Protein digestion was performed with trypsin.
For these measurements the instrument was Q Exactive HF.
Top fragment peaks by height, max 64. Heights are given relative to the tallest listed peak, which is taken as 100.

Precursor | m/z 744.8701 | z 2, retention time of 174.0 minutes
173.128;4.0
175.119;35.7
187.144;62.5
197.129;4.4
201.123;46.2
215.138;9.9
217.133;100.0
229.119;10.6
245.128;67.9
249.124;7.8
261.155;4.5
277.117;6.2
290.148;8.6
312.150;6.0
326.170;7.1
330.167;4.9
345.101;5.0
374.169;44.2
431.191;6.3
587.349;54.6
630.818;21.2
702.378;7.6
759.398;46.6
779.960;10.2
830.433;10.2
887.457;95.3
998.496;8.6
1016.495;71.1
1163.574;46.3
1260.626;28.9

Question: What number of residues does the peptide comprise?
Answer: The peptide is 14 residues long.

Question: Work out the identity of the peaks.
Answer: y(1)+ 175.119 | a(2)+ 201.123 | internal PF-CO 217.133 | b(2)+ 229.119 | internal PF 245.128 | internal FE-CO 249.124 | internal FE 277.117 | y(2)+ 290.148 | b(3)+ 326.170 | internal PFE 374.169 | internal PFEG 431.191 | y(5)+ 587.349 | y(12)++ 630.818 | y(6)+ 702.378 | y(7)+ 759.398 | y(8)+ 830.433 | y(9)+ 887.457 | y(10)-H2O+ 998.496 | y(10)+ 1016.495 | y(11)+ 1163.574 | y(12)+ 1260.626

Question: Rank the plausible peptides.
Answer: DLPFEGAGDALLDR
Est. probability: 99%

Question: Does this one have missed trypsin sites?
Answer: None were missed.